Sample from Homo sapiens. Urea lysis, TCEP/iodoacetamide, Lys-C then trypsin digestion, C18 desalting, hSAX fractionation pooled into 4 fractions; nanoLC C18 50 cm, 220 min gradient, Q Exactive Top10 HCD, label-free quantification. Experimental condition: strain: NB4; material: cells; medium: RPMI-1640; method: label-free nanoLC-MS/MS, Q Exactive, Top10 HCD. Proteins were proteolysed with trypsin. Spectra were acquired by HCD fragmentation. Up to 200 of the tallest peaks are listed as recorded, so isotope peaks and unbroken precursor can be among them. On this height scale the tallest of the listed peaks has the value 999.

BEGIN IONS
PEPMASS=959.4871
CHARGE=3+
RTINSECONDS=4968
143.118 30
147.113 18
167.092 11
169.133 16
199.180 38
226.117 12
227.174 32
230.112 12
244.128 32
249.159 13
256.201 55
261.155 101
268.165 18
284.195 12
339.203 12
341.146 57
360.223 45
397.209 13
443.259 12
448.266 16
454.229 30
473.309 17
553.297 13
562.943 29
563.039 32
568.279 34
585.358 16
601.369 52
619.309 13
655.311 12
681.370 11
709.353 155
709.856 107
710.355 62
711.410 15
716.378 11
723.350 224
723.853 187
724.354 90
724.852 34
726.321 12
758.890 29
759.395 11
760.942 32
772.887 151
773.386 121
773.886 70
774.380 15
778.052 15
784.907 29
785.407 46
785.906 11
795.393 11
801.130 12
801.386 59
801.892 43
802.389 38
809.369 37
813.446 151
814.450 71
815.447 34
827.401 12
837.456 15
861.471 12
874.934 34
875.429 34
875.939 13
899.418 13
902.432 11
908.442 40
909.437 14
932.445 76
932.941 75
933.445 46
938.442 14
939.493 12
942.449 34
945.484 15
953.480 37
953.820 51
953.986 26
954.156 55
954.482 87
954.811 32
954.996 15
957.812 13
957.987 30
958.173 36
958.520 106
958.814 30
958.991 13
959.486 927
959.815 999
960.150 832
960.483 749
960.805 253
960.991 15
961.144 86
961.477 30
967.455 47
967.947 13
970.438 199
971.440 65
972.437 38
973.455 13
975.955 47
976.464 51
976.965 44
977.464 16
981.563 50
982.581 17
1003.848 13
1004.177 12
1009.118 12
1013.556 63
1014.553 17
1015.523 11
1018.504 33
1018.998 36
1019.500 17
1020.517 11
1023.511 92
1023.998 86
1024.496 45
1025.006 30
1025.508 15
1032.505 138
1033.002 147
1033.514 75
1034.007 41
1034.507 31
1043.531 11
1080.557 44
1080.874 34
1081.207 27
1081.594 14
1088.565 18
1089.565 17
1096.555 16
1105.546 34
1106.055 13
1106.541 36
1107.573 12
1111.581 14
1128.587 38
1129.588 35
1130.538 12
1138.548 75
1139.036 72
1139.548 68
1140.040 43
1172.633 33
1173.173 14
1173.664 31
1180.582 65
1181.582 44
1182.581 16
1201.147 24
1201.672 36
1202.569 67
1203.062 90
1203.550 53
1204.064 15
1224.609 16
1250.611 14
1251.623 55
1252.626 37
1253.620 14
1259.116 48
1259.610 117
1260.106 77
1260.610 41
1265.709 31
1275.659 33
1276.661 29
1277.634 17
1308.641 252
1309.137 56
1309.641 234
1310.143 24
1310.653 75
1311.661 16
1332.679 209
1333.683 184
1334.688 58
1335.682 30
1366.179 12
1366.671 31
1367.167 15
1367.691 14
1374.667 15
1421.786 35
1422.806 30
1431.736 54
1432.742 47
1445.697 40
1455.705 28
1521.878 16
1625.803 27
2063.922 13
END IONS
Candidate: [-17.0265]-QVGEGC[+57.0215]RTVPLAGHVGFDSLPDQLVNK
Match probability: 0.99
Alternative assignments: none
Calculated monoisotopic mass: 2875.4287 Da | Precursor error: +3.7 ppm | Bond coverage: 16 of 26 | Organism: Homo sapiens | Observed mass: 2875.439 Da
Labelled peaks:
147.113  y1
244.128  y2-17
261.155  y2
339.203  int. PLAG
341.146  int. PDQ
360.223  y3
454.229  int. LPDQ
473.309  y4
553.297  int. PDQLV
601.369  y5
716.378  y13(2+)
723.350  b14(2+)
723.853  b14(2+) 13C
724.354  b14(2+) 13C2
724.852  b14(2+) 13C3
772.887  b15(2+)
773.386  b15(2+) 13C
773.886  b15(2+) 13C2
784.907  y14(2+)
785.407  y14(2+) 13C
785.906  y14(2+) 13C2
801.386  b16(2+)
801.892  b16(2+) 13C
802.389  b16(2+) 13C2
813.446  y7
814.450  y7 13C
815.447  y7 13C2
874.934  b17(2+)
875.429  b17(2+) 13C
932.445  b18(2+)
932.941  b18(2+) 13C
933.445  b18(2+) 13C2
942.449  a9
945.484  y18-17(2+)
953.480  parent-18(3+)
953.820  parent-18(3+) 13C
954.156  parent-18(3+) 13C2
954.482  parent-18(3+) 13C3
959.486  parent(3+)
959.815  parent(3+) 13C
960.150  parent(3+) 13C2
960.483  parent(3+) 13C3
967.455  b19-17(2+)
970.438  b9
971.440  b9 13C
972.437  b9 13C2
975.955  b19(2+)
976.464  b19(2+) 13C
976.965  b19(2+) 13C2
977.464  b19(2+) 13C3
1013.556  y9
1014.553  y9 13C
1023.511  b20-18(2+)
1023.998  b20-17(2+)
1024.496  b20-17(2+) 13C
1025.006  b20-17(2+) 13C2
1025.508  b20-17(2+) 13C3
1032.505  b20(2+)
1033.002  b20(2+) 13C
1111.581  y10-17
1128.587  y10
1129.588  y10 13C
1138.548  b22(2+)
1180.582  b11
1181.582  b11 13C
1182.581  b11 13C2
1202.569  b23(2+)
1203.062  b23(2+) 13C
1250.611  b24-17(2+)
1251.623  b12
1252.626  b12 13C
1253.620  b12 13C2
1259.116  b24(2+)
1259.610  b24(2+) 13C
1260.106  b24(2+) 13C2
1260.610  b24(2+) 13C3
1275.659  y11
1276.661  y11 13C
1308.641  b13
1309.641  b13 13C
1310.653  b13 13C2
1311.661  b13 13C3
1332.679  y12
1333.683  y12 13C
1334.688  y12 13C2
1335.682  y12 13C3
1431.736  y13
1432.742  y13 13C
1445.697  b14
1625.803  y15